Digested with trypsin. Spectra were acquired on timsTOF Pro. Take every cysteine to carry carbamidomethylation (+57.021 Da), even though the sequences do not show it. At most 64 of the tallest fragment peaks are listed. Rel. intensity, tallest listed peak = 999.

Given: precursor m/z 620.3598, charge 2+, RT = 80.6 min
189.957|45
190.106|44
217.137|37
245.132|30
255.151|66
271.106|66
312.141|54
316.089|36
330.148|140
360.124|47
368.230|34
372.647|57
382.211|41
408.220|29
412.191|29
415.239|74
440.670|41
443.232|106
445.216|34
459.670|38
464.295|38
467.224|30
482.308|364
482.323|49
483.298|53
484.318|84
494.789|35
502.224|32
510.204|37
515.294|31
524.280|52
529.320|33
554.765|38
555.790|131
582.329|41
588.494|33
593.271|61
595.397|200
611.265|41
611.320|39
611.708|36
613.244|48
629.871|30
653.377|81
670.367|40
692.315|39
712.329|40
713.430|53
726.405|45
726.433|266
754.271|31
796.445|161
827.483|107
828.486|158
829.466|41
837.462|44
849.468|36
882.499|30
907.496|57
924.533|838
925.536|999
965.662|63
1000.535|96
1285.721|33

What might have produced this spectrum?
1) TTIPTMLPIPR: almost certain

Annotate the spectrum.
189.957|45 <n/a>
190.106|44 <n/a>
217.137|37 <n/a>
245.132|30 <n/a>
255.151|66 <n/a>
271.106|66 <n/a>
312.141|54 <n/a>
316.089|36 <n/a>
330.148|140 <PTM internal>
360.124|47 <n/a>
368.230|34 <y_3-NH3>
372.647|57 <n/a>
382.211|41 <n/a>
408.220|29 <n/a>
412.191|29 <n/a>
415.239|74 <n/a>
440.670|41 <n/a>
443.232|106 <IPTM internal>
445.216|34 <n/a>
459.670|38 <n/a>
464.295|38 <y_4-H2O>
467.224|30 <n/a>
482.308|364 <y_4>
482.323|49 <n/a>
483.298|53 <n/a>
484.318|84 <n/a>
494.789|35 <n/a>
502.224|32 <n/a>
510.204|37 <n/a>
515.294|31 <n/a>
524.280|52 <n/a>
529.320|33 <n/a>
554.765|38 <n/a>
555.790|131 <n/a>
582.329|41 <n/a>
588.494|33 <n/a>
593.271|61 <n/a>
595.397|200 <y_5>
611.265|41 <n/a>
611.320|39 <n/a>
611.708|36 <n/a>
613.244|48 <n/a>
629.871|30 <n/a>
653.377|81 <n/a>
670.367|40 <n/a>
692.315|39 <n/a>
712.329|40 <n/a>
713.430|53 <n/a>
726.405|45 <n/a>
726.433|266 <y_6>
754.271|31 <n/a>
796.445|161 <n/a>
827.483|107 <y_7>
828.486|158 <n/a>
829.466|41 <n/a>
837.462|44 <n/a>
849.468|36 <n/a>
882.499|30 <n/a>
907.496|57 <n/a>
924.533|838 <y_8>
925.536|999 <n/a>
965.662|63 <n/a>
1000.535|96 <n/a>
1285.721|33 <n/a>

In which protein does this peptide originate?
Vigilin 1 (vgl1, O59810), residues 415 to 425.

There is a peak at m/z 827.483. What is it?
Identity of m/z 827.483: y_7 - the last 7 residues (TMLPIPR), charge 1+.

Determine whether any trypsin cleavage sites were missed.
No.

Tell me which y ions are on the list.
y4, y5, y6, y7 and y8.